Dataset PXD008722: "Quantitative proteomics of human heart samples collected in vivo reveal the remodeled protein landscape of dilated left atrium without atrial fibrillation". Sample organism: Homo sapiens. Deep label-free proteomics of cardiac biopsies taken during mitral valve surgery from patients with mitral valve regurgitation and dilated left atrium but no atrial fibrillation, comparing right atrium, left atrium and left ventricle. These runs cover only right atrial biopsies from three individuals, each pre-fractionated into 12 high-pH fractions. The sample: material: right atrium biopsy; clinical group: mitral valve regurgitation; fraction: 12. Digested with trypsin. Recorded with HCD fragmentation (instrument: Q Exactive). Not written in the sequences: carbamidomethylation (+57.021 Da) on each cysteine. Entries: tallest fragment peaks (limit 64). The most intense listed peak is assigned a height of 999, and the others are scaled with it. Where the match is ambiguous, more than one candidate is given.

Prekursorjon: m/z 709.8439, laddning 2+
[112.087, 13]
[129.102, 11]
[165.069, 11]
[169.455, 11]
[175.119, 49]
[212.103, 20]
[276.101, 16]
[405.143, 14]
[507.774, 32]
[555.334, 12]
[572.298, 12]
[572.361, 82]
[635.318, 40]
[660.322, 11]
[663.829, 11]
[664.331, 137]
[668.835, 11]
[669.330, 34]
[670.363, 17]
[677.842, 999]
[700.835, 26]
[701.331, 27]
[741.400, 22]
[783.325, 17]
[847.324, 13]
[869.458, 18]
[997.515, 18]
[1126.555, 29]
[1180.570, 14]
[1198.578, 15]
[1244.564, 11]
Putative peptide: M[Oxidation]QEQQADLQRR - very likely, 90%
Formula: C55H95N21O21S
Matched intensity: 83%
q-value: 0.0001
Ions assigned: 677.842 prec-CH4SO++, 572.361 y4, 175.119 y1, 507.774 y8++, 1126.555 y9-NH3, 701.331 prec-NH3++, 700.835 prec-H2O++, 741.400 y6-NH3, 212.103 b2-CH4SO, 869.458 y7-NH3, 997.515 y8-NH3, 670.363 y5-NH3, 783.325 b7-CH4SO, 276.101 b2, 405.143 b3, 1180.570 b10-CH4SO, 112.087 imm(R-NH3), 847.324 b7, 572.298 y9++, 555.334 y4-NH3, 1244.564 b10